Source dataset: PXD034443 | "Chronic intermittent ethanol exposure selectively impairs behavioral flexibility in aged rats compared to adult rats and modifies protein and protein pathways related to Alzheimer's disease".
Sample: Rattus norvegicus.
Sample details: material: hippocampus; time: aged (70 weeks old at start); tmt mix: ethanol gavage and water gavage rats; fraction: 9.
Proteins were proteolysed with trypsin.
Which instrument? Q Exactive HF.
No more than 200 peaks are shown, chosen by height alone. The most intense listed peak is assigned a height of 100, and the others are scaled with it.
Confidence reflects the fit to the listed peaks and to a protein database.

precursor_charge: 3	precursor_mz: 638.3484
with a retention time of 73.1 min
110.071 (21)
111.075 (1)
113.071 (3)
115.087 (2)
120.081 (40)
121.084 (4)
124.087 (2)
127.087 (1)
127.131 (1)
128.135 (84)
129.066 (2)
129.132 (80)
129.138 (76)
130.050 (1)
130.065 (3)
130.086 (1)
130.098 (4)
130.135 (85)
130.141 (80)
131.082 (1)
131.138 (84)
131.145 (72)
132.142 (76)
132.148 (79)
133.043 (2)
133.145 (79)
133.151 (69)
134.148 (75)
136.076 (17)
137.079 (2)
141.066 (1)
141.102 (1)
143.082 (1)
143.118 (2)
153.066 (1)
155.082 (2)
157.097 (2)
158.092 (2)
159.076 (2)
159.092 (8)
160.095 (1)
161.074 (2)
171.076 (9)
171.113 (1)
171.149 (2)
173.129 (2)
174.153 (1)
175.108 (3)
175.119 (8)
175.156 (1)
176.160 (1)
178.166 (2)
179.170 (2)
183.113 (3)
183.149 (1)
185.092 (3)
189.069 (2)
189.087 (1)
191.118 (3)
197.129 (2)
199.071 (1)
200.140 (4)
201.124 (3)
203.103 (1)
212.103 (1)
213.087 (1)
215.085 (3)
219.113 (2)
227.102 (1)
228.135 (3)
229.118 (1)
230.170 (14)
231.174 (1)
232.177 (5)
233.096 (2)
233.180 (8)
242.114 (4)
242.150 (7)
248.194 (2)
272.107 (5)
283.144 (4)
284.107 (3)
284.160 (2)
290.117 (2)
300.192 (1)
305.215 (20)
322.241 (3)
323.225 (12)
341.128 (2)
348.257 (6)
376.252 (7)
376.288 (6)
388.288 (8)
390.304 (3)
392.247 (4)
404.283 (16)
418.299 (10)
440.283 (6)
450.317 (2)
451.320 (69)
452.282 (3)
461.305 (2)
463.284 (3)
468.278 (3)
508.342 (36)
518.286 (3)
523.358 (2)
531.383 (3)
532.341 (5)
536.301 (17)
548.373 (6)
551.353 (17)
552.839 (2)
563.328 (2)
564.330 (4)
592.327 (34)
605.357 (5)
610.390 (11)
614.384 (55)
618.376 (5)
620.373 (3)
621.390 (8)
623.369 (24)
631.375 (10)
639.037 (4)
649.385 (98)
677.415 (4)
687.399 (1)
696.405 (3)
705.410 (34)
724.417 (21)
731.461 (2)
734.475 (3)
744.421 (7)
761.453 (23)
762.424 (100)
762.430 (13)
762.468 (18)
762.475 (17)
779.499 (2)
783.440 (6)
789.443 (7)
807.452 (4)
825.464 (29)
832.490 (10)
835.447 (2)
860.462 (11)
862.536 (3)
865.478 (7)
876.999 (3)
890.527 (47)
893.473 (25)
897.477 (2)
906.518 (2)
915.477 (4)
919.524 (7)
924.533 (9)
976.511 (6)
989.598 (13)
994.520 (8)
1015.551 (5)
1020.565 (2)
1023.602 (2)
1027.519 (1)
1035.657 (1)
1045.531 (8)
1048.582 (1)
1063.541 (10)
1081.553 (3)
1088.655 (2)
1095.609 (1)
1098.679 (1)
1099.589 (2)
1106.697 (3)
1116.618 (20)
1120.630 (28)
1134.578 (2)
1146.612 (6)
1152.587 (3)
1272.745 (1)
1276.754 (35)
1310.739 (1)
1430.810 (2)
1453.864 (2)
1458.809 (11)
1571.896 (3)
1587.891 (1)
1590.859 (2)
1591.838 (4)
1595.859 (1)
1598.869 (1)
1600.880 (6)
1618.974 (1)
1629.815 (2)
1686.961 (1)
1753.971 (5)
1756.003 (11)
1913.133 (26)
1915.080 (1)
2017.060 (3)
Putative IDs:
#1 (tmtpro)-ASELGMTSAFYK(tmtpro) (near certain)
Mass error: -1.4 ppm; Share of listed intensity explained: 57%; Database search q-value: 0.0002; Protein: Glutamate receptor ionotropic, kainate 5 (Grik5, Q63273); Protein positions: 230-241; Residues the ladder does not order: none
Peak annotations:
ion	m/z
imm(F)	120.081
imm(F) isotope	121.084
tag reporter	127.131
tag reporter	128.135
tag reporter	129.132
tag reporter	129.138
tag reporter	130.135
tag reporter	130.141
tag reporter	131.138
tag reporter	131.145
tag reporter	132.142
tag reporter	132.148
tag reporter	133.145
tag reporter	133.151
tag reporter	134.148
imm(Y)	136.076
imm(Y) isotope	137.079
internal GMT-H2O	272.107
internal GMT	290.117
intact tag	305.215
a1+	348.257
b1+	376.252
y1+	451.320
b2+	463.284
a3+	564.330
b3+	592.327
y2+	614.384
a4+	677.415
b4-H2O+	687.399
b4+	705.410
b5-H2O+	744.421
y3+	761.453
b5+	762.430
y4+	832.490
a6+	865.478
b6+	893.473
y5+	919.524
b7-H2O+	976.511
b7+	994.520
y6+	1020.565
b8-H2O+	1063.541
b8+	1081.553
b9-H2O+	1134.578
b9+	1152.587